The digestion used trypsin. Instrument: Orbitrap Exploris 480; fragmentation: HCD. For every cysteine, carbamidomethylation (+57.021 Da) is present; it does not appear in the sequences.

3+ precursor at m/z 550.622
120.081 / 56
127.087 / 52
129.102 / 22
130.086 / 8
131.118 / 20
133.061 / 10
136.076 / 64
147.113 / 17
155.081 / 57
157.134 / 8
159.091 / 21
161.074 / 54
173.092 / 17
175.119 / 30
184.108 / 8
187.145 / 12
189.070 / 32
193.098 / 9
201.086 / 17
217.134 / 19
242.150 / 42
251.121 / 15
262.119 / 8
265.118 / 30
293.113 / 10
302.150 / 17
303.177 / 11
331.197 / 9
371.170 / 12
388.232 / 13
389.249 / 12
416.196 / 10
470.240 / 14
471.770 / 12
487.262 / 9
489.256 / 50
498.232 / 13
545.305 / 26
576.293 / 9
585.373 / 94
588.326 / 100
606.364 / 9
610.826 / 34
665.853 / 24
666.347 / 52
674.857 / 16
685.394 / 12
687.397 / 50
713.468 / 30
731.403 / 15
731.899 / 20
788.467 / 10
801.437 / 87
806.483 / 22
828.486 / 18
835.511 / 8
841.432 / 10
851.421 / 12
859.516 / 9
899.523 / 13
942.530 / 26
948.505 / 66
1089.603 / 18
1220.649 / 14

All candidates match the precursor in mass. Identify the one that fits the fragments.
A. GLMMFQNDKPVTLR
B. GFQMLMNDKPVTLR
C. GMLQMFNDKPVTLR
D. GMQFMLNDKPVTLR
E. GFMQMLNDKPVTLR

C. Count of matched b and y ions: 9 for A, 7 for B, 15 for C, 9 for D and 7 for E.

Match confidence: firm
Fragment matches:
F immonium	120.081
a2	161.074
y1	175.119
b2	189.070
b3	302.150
y3	389.249
y8^2	471.770
y9^2	545.305
y5	585.373
y10^2	610.826
y11-H2O^2	665.853
y11-NH3^2	666.347
y11^2	674.857
y6	713.468
y12^2	731.403
y12^2 M+1	731.899
y7	828.486
y8	942.530
y9	1089.603
y10	1220.649